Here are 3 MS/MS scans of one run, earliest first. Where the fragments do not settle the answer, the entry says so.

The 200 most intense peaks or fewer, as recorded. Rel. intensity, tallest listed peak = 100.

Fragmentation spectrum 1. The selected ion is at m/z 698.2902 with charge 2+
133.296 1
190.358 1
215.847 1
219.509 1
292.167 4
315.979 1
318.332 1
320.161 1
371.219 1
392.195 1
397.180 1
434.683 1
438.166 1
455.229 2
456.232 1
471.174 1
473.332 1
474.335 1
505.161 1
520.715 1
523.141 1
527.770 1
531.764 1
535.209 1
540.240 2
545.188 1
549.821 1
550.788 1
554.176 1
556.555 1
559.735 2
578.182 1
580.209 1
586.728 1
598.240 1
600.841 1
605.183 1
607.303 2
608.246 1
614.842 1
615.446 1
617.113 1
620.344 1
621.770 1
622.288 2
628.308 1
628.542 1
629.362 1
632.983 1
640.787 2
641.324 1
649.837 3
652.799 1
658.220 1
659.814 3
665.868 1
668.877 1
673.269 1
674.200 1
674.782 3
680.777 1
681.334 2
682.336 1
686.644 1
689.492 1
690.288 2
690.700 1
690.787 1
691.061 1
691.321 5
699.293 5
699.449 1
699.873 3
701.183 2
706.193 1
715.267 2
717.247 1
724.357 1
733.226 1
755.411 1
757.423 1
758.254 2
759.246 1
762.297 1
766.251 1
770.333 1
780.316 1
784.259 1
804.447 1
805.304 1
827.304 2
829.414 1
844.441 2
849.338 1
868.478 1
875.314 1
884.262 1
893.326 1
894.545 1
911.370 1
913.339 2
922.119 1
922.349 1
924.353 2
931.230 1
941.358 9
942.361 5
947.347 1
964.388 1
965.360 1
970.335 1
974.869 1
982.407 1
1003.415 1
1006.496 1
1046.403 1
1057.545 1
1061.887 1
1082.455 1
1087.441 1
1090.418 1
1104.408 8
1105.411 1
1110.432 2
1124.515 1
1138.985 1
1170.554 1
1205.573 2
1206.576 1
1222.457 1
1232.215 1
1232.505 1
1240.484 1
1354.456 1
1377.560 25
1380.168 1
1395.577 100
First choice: no peptide assigned

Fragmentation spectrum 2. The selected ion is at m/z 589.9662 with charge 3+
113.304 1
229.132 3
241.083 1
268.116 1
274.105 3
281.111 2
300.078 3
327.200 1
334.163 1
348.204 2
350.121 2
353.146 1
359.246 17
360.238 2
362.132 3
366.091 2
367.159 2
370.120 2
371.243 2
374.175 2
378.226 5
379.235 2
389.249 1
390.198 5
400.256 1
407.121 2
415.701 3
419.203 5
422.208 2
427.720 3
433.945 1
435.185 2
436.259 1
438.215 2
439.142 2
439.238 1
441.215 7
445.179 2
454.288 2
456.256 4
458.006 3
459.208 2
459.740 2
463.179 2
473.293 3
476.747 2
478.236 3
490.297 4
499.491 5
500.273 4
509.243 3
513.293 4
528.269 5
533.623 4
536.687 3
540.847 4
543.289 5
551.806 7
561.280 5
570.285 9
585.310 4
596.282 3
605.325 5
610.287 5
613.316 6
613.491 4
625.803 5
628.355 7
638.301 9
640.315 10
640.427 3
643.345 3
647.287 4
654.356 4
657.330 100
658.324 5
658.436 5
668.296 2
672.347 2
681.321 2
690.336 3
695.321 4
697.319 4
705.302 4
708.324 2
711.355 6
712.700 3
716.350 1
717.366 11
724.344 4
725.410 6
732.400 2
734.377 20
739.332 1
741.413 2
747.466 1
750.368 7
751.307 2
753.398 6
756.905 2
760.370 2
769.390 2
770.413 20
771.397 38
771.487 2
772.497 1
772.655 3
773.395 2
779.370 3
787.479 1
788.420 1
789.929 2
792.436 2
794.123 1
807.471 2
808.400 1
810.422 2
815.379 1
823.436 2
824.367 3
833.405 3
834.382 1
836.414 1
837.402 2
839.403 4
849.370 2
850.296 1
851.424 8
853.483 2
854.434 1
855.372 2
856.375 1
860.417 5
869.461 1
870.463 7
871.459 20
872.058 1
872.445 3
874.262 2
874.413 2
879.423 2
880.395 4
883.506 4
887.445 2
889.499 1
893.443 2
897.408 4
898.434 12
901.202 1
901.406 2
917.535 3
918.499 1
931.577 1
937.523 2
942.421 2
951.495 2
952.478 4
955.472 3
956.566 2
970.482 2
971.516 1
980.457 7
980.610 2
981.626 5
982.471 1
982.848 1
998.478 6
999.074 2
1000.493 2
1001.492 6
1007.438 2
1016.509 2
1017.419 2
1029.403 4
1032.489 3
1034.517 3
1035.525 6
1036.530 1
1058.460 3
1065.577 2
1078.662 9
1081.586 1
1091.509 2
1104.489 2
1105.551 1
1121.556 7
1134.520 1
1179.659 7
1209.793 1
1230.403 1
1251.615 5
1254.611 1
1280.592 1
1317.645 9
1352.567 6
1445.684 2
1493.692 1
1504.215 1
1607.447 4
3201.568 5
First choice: FKLEESYTLNSD[Dehydrated]LAR
Assignment confidence: 0.80
Other possibilities: FKLEESYTLNS[Dehydrated]DLAR - 0.10
Same sequence; the site is what is uncertain.
Annotated peaks under the best match: 359.246 y3, 456.256 y4, 543.289 y5, 657.330 y6, 770.413 y7, 871.459 y8, 1034.517 y9, 1121.556 y10, 561.280 y10²⁺, 625.803 y11²⁺, 690.336 y12²⁺, 389.249 b3, 734.377 b6, 998.478 b8, 613.316 b10²⁺, 229.132 y2-NH3, 640.315 y6-NH3, 753.398 y7-NH3, 854.434 y8-NH3, 427.720 y8-NH3²⁺, 1016.509 y9-H2O, 509.243 y9-NH3²⁺, 681.321 y12-H2O²⁺, 371.243 b3-H2O, 716.350 b6-H2O, 879.423 b7-H2O, 880.395 b7-NH3, 980.457 b8-H2O, 970.482 a8, 459.208 int. LEES, 500.273 int. KLEE

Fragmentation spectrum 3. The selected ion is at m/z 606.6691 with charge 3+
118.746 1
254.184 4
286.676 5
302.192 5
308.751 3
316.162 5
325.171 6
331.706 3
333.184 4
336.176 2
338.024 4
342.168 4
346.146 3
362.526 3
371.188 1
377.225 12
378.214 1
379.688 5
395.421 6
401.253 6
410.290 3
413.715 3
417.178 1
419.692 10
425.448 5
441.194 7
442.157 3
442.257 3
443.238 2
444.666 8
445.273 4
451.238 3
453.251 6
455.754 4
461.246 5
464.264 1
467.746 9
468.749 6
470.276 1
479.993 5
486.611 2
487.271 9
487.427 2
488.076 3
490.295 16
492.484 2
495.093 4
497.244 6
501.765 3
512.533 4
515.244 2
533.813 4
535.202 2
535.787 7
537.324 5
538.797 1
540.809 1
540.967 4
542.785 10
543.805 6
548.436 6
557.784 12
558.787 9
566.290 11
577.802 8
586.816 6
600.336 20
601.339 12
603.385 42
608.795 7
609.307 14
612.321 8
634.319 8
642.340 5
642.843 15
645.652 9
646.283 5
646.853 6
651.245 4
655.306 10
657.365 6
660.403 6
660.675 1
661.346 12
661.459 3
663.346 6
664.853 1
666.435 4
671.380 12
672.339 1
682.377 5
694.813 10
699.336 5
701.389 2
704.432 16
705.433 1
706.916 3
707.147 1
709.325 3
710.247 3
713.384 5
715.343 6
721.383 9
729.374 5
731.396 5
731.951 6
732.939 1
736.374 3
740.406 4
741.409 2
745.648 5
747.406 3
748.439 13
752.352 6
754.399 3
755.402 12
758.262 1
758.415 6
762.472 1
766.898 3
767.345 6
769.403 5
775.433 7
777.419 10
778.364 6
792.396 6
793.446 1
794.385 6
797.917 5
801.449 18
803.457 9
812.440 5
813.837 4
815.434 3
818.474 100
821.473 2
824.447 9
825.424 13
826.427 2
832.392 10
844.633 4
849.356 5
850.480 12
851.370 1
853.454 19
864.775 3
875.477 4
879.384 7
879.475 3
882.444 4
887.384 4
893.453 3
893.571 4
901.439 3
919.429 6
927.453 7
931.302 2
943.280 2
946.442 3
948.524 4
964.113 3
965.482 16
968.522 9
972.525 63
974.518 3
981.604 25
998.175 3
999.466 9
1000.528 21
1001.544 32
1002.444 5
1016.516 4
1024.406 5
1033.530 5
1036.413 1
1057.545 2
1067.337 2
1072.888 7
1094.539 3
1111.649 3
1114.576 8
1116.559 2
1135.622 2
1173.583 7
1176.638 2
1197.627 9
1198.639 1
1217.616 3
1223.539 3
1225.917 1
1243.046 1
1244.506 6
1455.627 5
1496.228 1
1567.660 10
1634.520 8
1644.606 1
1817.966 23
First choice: RKGTDVN[Ammonia-loss]VFNTILTTR
Assignment confidence: 0.40
Annotated peaks: 490.295 y4, 603.385 y5, 302.192 y5²⁺, 704.432 y6, 818.474 y7, 657.365 b6, 754.399 b7, 853.454 b8, 1000.528 b9, 1114.576 b10, 557.784 b10²⁺, 664.853 b12²⁺, 721.383 b13²⁺, 801.449 y7-NH3, 948.524 y8-NH3, 736.374 b7-H2O, 972.525 a9, 705.433 y6 isotope

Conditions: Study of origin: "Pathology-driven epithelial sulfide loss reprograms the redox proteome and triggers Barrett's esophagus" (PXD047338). Organism(s): Homo sapiens. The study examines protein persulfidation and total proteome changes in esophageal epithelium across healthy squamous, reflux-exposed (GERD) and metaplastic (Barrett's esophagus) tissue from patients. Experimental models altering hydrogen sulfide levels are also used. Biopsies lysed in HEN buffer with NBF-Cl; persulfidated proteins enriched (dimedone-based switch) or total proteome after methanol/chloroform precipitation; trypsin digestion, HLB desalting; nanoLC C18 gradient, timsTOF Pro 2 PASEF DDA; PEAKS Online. Recorded for this sample: material: esophageal biopsy. The peptides come from proteins digested with trypsin. Instrument for these spectra: timsTOF Pro 2.